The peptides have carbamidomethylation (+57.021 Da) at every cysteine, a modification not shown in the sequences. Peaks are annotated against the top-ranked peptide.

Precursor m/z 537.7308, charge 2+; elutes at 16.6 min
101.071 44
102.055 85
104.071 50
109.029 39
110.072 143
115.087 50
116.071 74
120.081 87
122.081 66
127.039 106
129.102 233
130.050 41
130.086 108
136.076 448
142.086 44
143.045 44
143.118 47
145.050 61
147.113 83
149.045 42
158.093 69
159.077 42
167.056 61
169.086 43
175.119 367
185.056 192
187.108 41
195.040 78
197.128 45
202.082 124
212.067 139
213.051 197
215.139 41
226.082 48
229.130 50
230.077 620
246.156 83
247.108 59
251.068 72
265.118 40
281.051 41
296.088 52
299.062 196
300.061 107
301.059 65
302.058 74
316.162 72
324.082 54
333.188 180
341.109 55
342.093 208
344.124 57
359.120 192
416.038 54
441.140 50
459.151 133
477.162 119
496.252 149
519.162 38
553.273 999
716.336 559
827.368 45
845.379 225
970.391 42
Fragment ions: 102.06: imm(E) | 136.08: imm(Y) | 158.09: y1-NH3 | 159.08: int. SA | 175.12: y1 | 202.08: a2 | 212.07: b2-H2O | 213.05: b2-NH3 | 229.13: y2-NH3 | 230.08: b2 | 246.16: y2 | 316.16: y3-NH3 | 333.19: y3 | 341.11: b3-H2O | 342.09: b3-NH3 | 359.12: b3 | 496.25: y4 | 553.27: y5 | 716.34: y6 | 827.37: y7-H2O | 845.38: y7
Peptide call: DNEYGYSAR 99%
Mods: none
Calculated monoisotopic mass: 1073.4414 Da
Error: +5.2 ppm
Bonds covered: 7 of 8
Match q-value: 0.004
Protein's organism: Saccharomyces cerevisiae
Precursor neutral mass: 1073.447 Da
Specificity: one end was not made by the enzyme

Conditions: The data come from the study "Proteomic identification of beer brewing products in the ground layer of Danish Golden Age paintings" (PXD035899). Recorded for this sample: material: painting ground layer (canvas). Digestion was done with trypsin. Mass spectrometer: Q Exactive HF. Fragmentation method: HCD.